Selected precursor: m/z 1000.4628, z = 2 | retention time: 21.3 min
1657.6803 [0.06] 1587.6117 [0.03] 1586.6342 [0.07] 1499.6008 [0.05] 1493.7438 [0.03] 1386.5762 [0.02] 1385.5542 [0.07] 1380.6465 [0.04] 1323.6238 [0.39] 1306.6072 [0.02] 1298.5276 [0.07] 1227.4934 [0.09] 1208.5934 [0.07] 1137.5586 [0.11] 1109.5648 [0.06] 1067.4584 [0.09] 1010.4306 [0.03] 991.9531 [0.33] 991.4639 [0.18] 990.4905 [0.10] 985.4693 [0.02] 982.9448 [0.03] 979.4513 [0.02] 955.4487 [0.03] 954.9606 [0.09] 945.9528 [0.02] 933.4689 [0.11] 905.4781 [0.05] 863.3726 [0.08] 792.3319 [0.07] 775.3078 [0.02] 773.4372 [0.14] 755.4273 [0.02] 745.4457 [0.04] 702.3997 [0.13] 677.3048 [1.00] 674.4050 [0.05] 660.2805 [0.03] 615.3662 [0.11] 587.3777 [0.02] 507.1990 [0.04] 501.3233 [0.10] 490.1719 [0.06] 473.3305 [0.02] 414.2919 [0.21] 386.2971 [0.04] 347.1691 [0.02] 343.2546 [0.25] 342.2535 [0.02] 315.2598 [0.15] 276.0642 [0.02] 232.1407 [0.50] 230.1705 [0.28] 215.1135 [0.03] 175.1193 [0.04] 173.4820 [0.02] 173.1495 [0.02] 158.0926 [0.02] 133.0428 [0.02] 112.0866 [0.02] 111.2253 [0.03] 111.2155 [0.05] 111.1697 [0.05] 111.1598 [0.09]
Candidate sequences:
* (tmt)-LASNSAC(cam)GFADGLC(cam)DGR (confidence 99%)
Mods: a TMT 6/10/11-plex tag on the N-terminus, carbamidomethylation on C7 and carbamidomethylation on C14
Calculated monoisotopic mass: 1998.9090 Da
Error: +1.0 ppm
Matched intensity: 90%
Bonds covered: 16 of 16
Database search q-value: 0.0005
Protein match: Pherophorin domain-containing protein (CHLRE_04g221450v5, A0A2K3DUA6)
Location: 710-726
Order not shown by the fragments: none
Assigned peaks:
1657.6803 [0.06](y16) 1587.6117 [0.03](none) 1586.6342 [0.07](y15) 1499.6008 [0.05](y14) 1493.7438 [0.03](none) 1386.5762 [0.02](none) 1385.5542 [0.07](y13) 1380.6465 [0.04](b12) 1323.6238 [0.39](b11) 1306.6072 [0.02](b11-NH3) 1298.5276 [0.07](y12) 1227.4934 [0.09](y11) 1208.5934 [0.07](b10) 1137.5586 [0.11](b9) 1109.5648 [0.06](a9) 1067.4584 [0.09](y10) 1010.4306 [0.03](y9) 991.9531 [0.33](prec-NH3 2+) 991.4639 [0.18](prec-H2O 2+) 990.4905 [0.10](b8) 985.4693 [0.02](none) 982.9448 [0.03](none) 979.4513 [0.02](none) 955.4487 [0.03](none) 954.9606 [0.09](none) 945.9528 [0.02](none) 933.4689 [0.11](b7) 905.4781 [0.05](a7) 863.3726 [0.08](y8) 792.3319 [0.07](y7) 775.3078 [0.02](y7-NH3) 773.4372 [0.14](b6) 755.4273 [0.02](b6-H2O) 745.4457 [0.04](a6) 702.3997 [0.13](b5) 677.3048 [1.00](y6) 674.4050 [0.05](a5) 660.2805 [0.03](y6-NH3) 615.3662 [0.11](b4) 587.3777 [0.02](none) 507.1990 [0.04](y4) 501.3233 [0.10](b3) 490.1719 [0.06](y4-NH3) 473.3305 [0.02](a3) 414.2919 [0.21](b2) 386.2971 [0.04](a2) 347.1691 [0.02](y3) 343.2546 [0.25](b1) 342.2535 [0.02](none) 315.2598 [0.15](a1) 276.0642 [0.02](int. C(cam)D) 232.1407 [0.50](y2) 230.1705 [0.28](intact tag) 215.1135 [0.03](y2-NH3) 175.1193 [0.04](y1) 173.4820 [0.02](none) 173.1495 [0.02](none) 158.0926 [0.02](y1-NH3) 133.0428 [0.02](imm. C(cam)) 112.0866 [0.02](imm. R-NH3) 111.2253 [0.03](none) 111.2155 [0.05](none) 111.1697 [0.05](none) 111.1598 [0.09](none)

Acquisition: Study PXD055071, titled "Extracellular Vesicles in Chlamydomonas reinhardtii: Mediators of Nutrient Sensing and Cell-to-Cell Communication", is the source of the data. The sample is from Chlamydomonas reinhardtii. Sample details: material: extracellular vesicles from culture medium. Cleavage enzyme: trypsin. Run on Orbitrap Fusion, fragmented with HCD.